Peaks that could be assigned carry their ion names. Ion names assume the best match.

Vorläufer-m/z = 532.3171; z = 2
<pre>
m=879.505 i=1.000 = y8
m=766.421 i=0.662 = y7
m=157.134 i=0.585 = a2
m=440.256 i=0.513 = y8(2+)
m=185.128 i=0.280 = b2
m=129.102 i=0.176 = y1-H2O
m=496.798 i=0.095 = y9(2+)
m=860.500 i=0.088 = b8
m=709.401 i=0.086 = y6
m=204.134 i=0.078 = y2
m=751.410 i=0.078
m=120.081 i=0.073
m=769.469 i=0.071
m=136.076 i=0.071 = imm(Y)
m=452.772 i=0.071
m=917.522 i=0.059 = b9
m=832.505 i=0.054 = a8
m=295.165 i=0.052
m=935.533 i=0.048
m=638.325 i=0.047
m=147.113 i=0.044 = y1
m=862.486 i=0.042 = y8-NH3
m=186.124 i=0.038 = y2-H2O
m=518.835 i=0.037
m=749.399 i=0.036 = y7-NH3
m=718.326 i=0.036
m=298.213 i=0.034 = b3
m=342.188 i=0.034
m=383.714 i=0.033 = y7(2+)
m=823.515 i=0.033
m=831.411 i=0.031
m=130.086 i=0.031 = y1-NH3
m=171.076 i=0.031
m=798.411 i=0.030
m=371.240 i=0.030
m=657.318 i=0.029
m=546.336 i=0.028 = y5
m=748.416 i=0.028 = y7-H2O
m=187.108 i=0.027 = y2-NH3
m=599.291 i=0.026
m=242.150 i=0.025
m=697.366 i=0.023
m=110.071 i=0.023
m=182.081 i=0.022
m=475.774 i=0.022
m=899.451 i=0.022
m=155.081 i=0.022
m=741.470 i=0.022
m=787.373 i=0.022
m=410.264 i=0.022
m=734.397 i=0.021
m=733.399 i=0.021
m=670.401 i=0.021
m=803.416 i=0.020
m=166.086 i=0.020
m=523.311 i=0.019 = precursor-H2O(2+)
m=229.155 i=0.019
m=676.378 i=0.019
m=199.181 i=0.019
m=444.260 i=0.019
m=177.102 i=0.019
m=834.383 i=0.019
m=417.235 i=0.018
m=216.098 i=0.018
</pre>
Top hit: AILGYRSVGK (confidence 99%)
Modifications: none
Elemental formula: C48H82N14O13
Theoretical neutral mass: 1062.6186 Da
Explained intensity: 77%
Bonds covered: 7 of 9
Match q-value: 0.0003
Protein's organism: Homo sapiens
Observed mass: 1062.620 Da

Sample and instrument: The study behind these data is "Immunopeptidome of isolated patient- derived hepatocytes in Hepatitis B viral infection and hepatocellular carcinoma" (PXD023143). Sample source (organism): Homo sapiens. Sample details: extract: HLA-I bound peptides (immunoprecipitation). Proteolytic digestion was not part of the sample preparation. The fragmentation method was HCD, and the measurements were made on Orbitrap Fusion Lumos.